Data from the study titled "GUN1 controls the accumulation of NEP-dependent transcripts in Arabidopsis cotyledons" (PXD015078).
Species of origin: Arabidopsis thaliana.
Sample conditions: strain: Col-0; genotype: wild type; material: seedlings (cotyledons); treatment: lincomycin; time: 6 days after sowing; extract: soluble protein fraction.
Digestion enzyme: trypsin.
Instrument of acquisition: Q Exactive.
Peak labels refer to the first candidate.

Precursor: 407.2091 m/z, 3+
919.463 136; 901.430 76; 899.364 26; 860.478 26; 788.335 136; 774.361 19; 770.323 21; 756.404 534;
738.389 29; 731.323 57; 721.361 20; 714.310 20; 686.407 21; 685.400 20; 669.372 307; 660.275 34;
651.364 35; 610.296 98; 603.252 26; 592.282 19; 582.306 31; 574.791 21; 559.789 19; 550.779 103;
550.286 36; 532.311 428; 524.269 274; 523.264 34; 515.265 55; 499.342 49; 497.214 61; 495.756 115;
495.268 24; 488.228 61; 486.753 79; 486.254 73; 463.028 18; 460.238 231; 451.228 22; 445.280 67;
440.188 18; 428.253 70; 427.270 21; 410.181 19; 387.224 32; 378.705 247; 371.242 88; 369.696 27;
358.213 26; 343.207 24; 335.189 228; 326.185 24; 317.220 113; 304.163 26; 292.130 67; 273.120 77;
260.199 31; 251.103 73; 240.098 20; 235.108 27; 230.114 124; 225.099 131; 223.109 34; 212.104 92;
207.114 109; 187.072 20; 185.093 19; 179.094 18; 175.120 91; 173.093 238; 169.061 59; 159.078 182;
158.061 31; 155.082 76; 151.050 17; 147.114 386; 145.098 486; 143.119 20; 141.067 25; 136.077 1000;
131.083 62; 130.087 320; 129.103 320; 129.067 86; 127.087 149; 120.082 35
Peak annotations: 147.114 y1; 260.199 y2; 317.220 y3; 445.280 y4; 532.311 y5; 669.372 y6; 335.189 y6++; 756.404 y7; 378.705 y7++; 919.463 y8; 460.238 y8++; 495.756 y9++; 524.269 y10++; 574.791 y11++; 173.093 b2; 230.114 b3; 129.103 y1-H2O; 130.087 y1-NH3; 427.270 y4-H2O; 428.253 y4-NH3; 651.364 y6-H2O; 326.185 y6-H2O++; 738.389 y7-H2O; 369.696 y7-H2O++; 451.228 y8-H2O++; 486.753 y9-H2O++; 515.265 y10-H2O++; 155.082 b2-H2O; 212.104 b3-H2O; 145.098 a2; 129.067 GA internal; 131.083 TG-CO internal; 141.067 TG-H2O internal; 159.078 TG internal; 207.114 AY-CO internal; 223.109 YS-CO internal; 225.099 SH internal; 235.108 AY internal; 251.103 YS internal; 273.120 SQG internal; 292.130 GAY internal; 410.181 HSQG internal; 440.188 SHSQ internal; 136.077 Y immonium
Call: ATGAYSHSQGIK (0.99)
Modifications: none | Bonds covered: 11 of 11 | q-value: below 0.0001 | Neutral mass: 1218.605 Da